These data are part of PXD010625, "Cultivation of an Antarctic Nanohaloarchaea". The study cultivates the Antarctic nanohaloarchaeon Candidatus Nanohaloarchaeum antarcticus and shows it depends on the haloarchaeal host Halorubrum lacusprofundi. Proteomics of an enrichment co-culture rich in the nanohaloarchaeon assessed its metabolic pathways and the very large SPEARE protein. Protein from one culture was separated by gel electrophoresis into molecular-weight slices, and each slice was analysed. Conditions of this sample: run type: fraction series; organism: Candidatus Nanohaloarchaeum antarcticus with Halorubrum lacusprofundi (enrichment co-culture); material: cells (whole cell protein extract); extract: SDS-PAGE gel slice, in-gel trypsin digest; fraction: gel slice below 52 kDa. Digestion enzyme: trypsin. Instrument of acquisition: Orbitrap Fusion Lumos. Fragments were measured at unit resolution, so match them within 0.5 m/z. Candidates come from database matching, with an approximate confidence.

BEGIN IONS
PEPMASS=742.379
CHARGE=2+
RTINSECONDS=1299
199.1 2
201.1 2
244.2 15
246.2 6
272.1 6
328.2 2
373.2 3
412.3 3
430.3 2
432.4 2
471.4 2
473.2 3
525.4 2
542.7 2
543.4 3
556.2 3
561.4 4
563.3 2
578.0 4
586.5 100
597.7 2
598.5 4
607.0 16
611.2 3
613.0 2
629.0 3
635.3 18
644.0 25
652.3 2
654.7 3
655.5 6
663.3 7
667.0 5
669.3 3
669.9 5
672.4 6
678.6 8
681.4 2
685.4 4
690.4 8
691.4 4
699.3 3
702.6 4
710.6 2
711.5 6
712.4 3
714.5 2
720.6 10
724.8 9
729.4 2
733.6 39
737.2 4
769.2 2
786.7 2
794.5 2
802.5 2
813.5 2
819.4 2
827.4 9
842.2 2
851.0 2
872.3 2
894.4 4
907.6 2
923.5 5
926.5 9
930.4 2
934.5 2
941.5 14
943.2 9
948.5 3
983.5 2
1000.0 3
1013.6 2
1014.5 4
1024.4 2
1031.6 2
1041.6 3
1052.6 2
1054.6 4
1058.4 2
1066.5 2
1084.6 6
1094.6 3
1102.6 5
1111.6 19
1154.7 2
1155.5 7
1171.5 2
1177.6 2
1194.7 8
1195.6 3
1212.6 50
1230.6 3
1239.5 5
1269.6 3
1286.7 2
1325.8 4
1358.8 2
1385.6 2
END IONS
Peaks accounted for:
| m/z | ion |
|---|---|
| 432.4 | y3 |
| 561.4 | y4 |
| 690.4 | y5 |
| 827.4 | y6 |
| 941.5 | y7 |
| 1054.6 | y8 |
| 1111.6 | y9 |
| 1212.6 | y10 |
| 607.0 | y10++ |
| 1325.8 | y11 |
| 272.1 | b2 |
| 373.2 | b3 |
| 430.3 | b4 |
| 543.4 | b5 |
| 794.5 | b7 |
| 1052.6 | b9 |
| 672.4 | y5-H2O |
| 1094.6 | y9-NH3 |
| 1194.7 | y10-H2O |
| 412.3 | b4-H2O |
| 244.2 | a2 |
| 733.6 | precursor-H2O++ |
| 691.4 | y5 13C |
Hits:
- [+57.0215]-TLTGLNHEEREK	75%